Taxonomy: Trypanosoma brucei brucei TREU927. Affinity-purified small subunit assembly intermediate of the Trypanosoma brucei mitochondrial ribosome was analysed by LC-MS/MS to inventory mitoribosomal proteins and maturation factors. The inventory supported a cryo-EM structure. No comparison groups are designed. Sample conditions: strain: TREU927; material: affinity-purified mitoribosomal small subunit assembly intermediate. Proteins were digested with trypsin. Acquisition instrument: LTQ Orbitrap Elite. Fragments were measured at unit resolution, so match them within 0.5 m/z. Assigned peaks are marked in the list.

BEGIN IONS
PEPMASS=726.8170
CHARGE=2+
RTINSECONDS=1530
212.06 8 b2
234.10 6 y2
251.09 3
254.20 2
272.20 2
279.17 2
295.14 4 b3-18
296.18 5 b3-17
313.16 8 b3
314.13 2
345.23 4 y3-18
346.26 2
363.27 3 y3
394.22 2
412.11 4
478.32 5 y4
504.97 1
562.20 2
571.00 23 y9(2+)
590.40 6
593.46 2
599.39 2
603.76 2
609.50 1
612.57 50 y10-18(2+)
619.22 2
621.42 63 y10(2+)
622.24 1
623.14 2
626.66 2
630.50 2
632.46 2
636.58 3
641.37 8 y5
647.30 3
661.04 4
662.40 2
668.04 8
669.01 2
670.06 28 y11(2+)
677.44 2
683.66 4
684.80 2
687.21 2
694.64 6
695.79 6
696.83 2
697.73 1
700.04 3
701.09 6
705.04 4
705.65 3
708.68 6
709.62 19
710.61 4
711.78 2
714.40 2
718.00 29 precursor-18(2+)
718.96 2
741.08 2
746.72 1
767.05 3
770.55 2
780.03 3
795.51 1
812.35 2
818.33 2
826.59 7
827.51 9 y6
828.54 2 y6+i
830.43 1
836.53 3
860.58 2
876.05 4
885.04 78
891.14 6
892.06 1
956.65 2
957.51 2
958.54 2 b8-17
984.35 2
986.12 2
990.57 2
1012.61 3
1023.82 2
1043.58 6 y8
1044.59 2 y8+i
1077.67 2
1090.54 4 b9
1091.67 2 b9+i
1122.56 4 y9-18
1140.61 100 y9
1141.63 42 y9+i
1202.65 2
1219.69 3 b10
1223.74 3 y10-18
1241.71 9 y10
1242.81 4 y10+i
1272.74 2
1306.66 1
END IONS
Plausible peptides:
1) NPTPSEWYDESK (0.99)
Modifications: none | Matched intensity: 61% | Backbone bonds with an ion: 9 of 11 | From protein: Uncharacterized protein (Tb05.45E22.420, Q57Z37) | Neutral mass: 1451.619 Da | Order not shown by the fragments: S5-E6, S11-K12